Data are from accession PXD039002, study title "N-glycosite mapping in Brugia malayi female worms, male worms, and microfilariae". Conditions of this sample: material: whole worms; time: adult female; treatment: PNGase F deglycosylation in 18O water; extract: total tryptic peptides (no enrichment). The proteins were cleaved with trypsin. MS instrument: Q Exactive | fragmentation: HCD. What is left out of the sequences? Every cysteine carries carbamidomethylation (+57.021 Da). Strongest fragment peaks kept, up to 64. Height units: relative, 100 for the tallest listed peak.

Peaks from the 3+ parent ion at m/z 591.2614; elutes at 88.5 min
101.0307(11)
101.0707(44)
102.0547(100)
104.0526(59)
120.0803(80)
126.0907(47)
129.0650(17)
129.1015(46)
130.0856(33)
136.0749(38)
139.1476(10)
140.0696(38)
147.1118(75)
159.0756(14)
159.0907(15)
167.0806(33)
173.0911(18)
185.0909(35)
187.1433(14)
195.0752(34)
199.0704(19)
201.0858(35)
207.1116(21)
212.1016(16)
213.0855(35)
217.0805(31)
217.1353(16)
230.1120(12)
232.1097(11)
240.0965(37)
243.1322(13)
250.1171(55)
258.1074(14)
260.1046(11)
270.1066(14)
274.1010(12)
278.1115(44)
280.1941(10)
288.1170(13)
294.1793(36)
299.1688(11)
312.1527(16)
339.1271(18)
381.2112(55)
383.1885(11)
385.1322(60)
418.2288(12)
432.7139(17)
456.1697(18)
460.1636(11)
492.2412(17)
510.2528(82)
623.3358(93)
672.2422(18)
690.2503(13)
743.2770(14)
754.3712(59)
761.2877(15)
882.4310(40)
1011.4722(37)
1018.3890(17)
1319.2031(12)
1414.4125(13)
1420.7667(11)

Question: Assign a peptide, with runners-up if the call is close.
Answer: ETGDADTAEQMIESFK, 99%

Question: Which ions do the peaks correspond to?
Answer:
y1	147.11
y2	294.18
y3	381.21
y4	510.25
y5	623.34
y6	754.37
y7	882.43
y8	1011.47
b3	288.12
b7	690.25
b8	761.29
b10	1018.39
y1-H2O	129.10
y1-NH3	130.09
y4-H2O	492.24
y7-H2O 2+	432.71
b2-H2O	213.09
b3-H2O	270.11
b4-H2O	385.13
b5-H2O	456.17
b7-H2O	672.24
b8-H2O	743.28
a1	102.05
internal TG	159.08
internal TA	173.09
internal DT-H2O	199.07
internal AE	201.09
internal DT	217.08
internal EQ-CO	230.11
internal QM-CO	232.11
internal EQ-H2O	240.10
internal IE	243.13
internal EQ	258.11
internal QM	260.10
internal TGD	274.10
imm Q	101.07
imm M	104.05
imm F	120.08

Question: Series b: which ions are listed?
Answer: b3, b7, b8 and b10.

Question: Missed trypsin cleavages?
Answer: Missed cleavages: none.

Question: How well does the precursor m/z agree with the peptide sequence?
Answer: Theoretical m/z 591.2612; mass error +0.3 ppm.